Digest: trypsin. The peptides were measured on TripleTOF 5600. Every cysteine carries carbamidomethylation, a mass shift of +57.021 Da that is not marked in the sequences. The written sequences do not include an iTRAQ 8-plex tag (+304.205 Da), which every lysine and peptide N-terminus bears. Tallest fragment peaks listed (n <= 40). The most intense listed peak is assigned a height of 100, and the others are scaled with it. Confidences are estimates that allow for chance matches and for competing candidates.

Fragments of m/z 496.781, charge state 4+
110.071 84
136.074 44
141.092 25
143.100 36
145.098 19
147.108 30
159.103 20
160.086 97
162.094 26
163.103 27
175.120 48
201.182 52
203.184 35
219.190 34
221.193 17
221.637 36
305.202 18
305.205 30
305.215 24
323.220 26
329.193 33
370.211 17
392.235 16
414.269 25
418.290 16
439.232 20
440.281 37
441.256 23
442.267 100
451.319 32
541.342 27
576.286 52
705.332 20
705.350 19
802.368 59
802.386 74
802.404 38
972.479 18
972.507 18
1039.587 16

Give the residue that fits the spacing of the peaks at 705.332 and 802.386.
gap=97.054; residue=proline (P); residue mass=97.053

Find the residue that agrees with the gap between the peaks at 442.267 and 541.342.
The two peaks differ by 99.075; this matches valine (V), residue mass 99.068.

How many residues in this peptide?
It has 15 residues.

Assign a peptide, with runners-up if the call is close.
HVLSGTLGIPEHTYR - fairly high

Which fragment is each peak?
y1 = 175.120 | y3 = 439.232 | y4 = 576.286 | y5 = 705.332 | y6 = 802.386 | y8 = 972.479 | b1 = 442.267 | b1^2+ = 221.637 | b2 = 541.342 | b6-H2O^2+ = 441.256 | a1 = 414.269 | imm. H = 110.071 | imm. Y = 136.074 | cleaved tag = 305.215

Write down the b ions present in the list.
b1 and b2.